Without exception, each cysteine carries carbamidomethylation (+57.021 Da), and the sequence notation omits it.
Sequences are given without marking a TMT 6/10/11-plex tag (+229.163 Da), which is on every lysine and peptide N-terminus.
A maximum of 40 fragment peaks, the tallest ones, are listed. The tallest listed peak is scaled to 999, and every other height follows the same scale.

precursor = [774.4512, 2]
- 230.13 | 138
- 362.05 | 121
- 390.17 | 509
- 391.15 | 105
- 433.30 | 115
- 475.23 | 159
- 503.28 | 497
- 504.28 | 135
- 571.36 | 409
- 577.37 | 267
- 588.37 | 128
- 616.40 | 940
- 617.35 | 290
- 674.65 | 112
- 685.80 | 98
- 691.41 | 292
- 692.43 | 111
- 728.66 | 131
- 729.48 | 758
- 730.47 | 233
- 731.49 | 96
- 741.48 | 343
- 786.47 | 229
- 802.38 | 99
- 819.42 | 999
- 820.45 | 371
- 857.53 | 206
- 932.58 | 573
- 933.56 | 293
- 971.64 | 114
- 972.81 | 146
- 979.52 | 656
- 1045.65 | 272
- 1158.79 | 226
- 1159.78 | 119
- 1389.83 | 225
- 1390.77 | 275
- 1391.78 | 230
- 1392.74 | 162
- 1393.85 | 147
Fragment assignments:
y2	433.30
y4	577.37
y5	691.41
y7	819.42
y8	932.58
y9	1045.65
y10	1158.79
b1	390.17
b2	503.28
b3	616.40
b4	729.48
b5	786.47
b6	857.53
b7	971.64
y7-NH3	802.38
a2	475.23
a3	588.37
b1 M+1	391.15
b2 M+1	504.28
b3 M+1	617.35
y5 M+1	692.43
b4 M+1	730.47
y7 M+1	820.45
y8 M+1	933.56
y10 M+1	1159.78
Call: CLLLGANGSGK, 0.99
Calculated monoisotopic mass: 1546.8907 Da; Share of listed intensity explained: 71%; Backbone bonds with an ion: 8 of 10; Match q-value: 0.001

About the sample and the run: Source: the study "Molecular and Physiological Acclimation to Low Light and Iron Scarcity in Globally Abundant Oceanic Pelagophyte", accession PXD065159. Sample species: Pelagomonas calceolata. The sample: strain: CCMP1756; material: cells; medium: Aquil synthetic seawater; mixed conditions: iron replete, deplete and resupply at high and low light, day and night, plus pooled reference; fraction: 10. For digestion, trypsin was used. Instrument = LTQ Orbitrap Velos; fragmentation = CID. Low-resolution MS/MS; allow 0.5 m/z on fragment masses.